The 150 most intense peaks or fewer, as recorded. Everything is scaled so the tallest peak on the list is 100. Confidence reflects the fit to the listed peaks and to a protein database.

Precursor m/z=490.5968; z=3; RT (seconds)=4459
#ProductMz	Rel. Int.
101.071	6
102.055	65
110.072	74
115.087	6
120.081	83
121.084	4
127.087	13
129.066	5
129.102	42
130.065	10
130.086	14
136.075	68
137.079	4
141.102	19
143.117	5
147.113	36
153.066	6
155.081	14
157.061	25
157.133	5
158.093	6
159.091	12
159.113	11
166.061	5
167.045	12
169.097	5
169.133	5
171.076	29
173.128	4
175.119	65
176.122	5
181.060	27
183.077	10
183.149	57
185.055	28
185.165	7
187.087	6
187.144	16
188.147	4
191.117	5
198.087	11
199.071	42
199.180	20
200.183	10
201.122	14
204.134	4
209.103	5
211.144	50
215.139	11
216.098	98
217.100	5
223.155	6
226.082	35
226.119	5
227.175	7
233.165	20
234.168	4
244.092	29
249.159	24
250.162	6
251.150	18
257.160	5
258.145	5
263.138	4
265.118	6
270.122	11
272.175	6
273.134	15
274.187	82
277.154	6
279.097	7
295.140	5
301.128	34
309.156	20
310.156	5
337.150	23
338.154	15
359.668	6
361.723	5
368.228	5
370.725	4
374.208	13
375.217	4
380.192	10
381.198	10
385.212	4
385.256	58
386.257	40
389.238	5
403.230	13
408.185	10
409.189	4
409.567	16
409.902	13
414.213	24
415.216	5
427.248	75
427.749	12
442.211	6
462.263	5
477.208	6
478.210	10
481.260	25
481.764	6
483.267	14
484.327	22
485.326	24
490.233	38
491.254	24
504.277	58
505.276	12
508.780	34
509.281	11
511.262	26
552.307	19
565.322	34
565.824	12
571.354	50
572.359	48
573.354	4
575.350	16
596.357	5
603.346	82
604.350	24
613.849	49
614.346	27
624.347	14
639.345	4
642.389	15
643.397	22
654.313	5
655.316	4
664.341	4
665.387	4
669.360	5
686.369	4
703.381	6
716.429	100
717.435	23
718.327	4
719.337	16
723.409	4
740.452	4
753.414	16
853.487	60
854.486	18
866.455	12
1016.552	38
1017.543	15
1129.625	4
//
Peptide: NEPLYHLVTEVR, probability 99%
Modified residues: none; Formula: C66H104N18O20; Share of listed intensity explained: 54%; Cleavages seen: 10 of 11; Protein: Prolactin (PRL, P01236); Observed mass: 1468.769 Da; Specificity: one end was not made by the enzyme; Stretches of unproven order: N1-E2
Labelled peaks:
y1	175.119
y2	274.187
y3	403.230
y4	504.277
y5	603.346
y6	716.429
y7	853.487
y7++	427.248
y8	1016.552
y8++	508.780
y9++	565.322
y10++	613.849
y10+++	409.567
b2	244.092
y1-NH3	158.093
y2-NH3	257.160
y11-H2O++	669.360
b2-H2O	226.082
a2	216.098
int(VT-CO)	173.128
int(PL-CO)	183.149
int(VT)	201.122
int(PL)	211.144
int(HL-CO)	223.155
int(LY-CO)	249.159
int(HL)	251.150
int(YH-CO)	273.134
int(LY)	277.154
int(YH)	301.128
int(PLY)	374.208
int(LYH)	414.213
int(PLYH)	511.262
int(PLYHL)	624.347
imm E	102.055
imm H	110.072
imm Y	136.075
imm Y iso1	137.079
y1 iso1	176.122
a2 iso1	217.100
int(LY-CO) iso1	250.162
y10+++ iso1	409.902
int(LYH) iso1	415.216
y7++ iso1	427.749
y4 iso1	505.276
y8++ iso1	509.281
y9++ iso1	565.824
y5 iso1	604.350
y10++ iso1	614.346
y6 iso1	717.435
y7 iso1	854.486

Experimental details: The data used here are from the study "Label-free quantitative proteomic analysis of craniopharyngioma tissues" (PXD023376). The sample comes from Homo sapiens. Conditions of this sample: material: tumor tissue; clinical group: adamantinomatous craniopharyngioma. For digestion, trypsin was used. MS2 spectra: HCD, acquired on Q Exactive Plus.